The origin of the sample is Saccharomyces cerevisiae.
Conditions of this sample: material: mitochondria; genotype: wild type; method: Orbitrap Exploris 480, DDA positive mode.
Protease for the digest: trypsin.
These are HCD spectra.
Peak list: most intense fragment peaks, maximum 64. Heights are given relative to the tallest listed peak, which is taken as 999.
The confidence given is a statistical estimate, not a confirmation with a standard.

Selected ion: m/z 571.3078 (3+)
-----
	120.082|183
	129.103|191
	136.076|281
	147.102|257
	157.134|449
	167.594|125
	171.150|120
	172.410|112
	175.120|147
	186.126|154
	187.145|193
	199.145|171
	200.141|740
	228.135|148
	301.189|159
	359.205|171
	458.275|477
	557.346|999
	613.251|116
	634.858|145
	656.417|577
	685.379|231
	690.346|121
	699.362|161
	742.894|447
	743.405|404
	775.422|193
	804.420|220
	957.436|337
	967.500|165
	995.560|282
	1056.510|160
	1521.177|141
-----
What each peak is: nothing assigned
Plausible peptides: no peptide assigned
Precursor neutral mass: 1710.902 Da